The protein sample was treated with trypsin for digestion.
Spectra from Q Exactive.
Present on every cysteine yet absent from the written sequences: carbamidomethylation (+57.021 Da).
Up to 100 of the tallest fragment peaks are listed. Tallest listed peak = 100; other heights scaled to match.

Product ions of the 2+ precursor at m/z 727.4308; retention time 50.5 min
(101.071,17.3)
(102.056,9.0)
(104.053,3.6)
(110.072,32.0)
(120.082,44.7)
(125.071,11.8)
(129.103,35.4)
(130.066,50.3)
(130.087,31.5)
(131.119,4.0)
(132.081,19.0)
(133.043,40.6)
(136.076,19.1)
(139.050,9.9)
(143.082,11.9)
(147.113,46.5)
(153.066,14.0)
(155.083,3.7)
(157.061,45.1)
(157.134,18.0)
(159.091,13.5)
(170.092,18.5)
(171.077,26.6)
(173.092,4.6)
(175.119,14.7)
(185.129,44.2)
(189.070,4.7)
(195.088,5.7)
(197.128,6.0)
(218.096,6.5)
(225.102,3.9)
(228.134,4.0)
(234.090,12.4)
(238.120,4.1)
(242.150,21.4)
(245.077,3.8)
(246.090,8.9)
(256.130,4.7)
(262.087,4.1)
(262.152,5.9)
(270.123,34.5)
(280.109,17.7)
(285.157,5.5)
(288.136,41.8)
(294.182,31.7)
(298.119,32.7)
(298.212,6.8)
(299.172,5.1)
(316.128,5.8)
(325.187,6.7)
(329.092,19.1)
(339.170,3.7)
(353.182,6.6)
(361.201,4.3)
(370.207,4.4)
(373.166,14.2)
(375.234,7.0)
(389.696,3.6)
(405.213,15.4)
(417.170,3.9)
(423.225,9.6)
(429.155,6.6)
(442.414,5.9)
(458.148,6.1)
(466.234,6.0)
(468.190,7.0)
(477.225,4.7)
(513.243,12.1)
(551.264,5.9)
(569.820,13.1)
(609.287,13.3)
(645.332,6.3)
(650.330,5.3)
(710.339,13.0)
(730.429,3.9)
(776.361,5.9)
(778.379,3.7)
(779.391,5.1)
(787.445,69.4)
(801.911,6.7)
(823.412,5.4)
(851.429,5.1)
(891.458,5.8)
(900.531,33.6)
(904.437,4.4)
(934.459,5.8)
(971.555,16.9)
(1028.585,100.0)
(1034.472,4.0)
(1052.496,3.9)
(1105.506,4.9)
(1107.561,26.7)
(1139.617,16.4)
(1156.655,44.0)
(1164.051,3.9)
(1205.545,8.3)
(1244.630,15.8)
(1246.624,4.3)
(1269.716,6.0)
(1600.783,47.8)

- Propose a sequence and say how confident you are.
    IAIQGAIGNQIISR (very high, 99%)

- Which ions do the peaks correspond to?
  immonium Q = 101.071, a2 = 157.134, y1 = 175.119, b2 = 185.129, int(GAI) = 242.150, y2 = 262.152, int(IGN) = 285.157, b3 = 298.212, int(IQG) = 299.172, int(AIQG) = 370.207, y3 = 375.234, y11-H2O²⁺ = 569.820, y6 = 730.429, y7 = 787.445, y8 = 900.531, y9 = 971.555, y10 = 1028.585, y11-NH3 = 1139.617, y11 = 1156.655, y12 = 1269.716
Another precursor seems to contribute: EWCTPGTTHGVQLTADEFK/3 at m/z 726.34, with y1 = 147.113, y2 = 294.182, b2 = 316.128, y3 = 423.225, y5 = 609.287, y6 = 710.339, y11 = 1244.630